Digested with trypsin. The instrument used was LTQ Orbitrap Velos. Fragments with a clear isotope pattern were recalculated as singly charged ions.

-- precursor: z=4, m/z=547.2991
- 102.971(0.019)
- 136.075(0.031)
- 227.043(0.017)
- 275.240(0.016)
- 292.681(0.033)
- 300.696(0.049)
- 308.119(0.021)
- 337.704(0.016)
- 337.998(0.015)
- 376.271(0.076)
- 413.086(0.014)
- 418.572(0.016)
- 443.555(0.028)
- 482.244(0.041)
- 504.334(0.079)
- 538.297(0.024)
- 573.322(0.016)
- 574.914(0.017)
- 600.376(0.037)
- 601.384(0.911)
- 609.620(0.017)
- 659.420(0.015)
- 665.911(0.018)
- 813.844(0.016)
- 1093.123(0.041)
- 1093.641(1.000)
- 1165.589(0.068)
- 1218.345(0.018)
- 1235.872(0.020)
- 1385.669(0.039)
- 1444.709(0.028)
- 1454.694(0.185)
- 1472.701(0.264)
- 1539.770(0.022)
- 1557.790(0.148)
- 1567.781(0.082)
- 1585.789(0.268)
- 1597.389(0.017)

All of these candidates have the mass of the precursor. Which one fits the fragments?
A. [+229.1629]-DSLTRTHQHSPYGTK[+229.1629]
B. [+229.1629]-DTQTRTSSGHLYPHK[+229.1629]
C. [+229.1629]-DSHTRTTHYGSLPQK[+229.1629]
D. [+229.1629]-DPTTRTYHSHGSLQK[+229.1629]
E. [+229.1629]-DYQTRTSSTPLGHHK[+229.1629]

C, peptide [+229.1629]-DSHTRTTHYGSLPQK[+229.1629].

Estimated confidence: confident
Assigned peaks: 601.384 (y3), 1585.789 (b12), 1472.701 (b11), 1454.694 (b11-H2O), 1557.790 (a12), 1567.781 (b12-H2O), 504.334 (y2), 376.271 (y1), 1165.589 (b8), 482.244 (int(SHTR)), 1385.669 (b10), 292.681 (y3-NH3^2), 136.075 (imm. Y), 443.555 (b9^3), 1444.709 (a11)